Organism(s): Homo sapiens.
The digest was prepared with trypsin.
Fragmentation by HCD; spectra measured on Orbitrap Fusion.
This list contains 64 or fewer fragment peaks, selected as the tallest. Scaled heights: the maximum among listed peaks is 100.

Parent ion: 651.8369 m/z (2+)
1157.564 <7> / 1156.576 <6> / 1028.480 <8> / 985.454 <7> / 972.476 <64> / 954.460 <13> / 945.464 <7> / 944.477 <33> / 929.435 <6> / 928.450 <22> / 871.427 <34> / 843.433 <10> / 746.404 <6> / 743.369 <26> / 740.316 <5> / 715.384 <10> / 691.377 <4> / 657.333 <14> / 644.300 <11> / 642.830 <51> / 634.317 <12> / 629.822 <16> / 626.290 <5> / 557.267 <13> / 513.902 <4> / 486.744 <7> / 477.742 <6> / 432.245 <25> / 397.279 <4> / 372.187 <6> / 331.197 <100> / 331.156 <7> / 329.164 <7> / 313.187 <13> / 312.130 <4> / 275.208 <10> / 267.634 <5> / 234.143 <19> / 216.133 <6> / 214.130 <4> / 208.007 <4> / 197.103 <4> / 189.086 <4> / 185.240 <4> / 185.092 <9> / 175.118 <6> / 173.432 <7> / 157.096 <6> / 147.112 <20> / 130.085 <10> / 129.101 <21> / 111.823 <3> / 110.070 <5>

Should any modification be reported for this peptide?
None.

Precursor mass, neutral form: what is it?
Take the m/z, subtract 1.00728, multiply what remains by 2, and you get 1301.659 Da.

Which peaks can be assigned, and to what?
147.112	y1 +K
234.143	y2 +S
331.197	y3 +P
432.245	y4 +T
746.404	y7 +SVQ
214.130	b2 +GR
557.267	b5 +DVE
644.300	b6 +S
743.369	b7 +V
372.187	b7++
871.427	b8 +Q
972.476	b9 +T
486.744	b9++
129.101	y1-H2O
130.085	y1-NH3
216.133	y2-H2O
313.187	y3-H2O
197.103	b2-NH3
312.130	b3-NH3
626.290	b6-H2O
954.460	b9-H2O
843.433	a8
944.477	a9
642.830	precursor-H2O++
157.096	int. PS-CO
185.092	int. PS

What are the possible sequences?
- GRDVESVQTPSK (prob. 99%)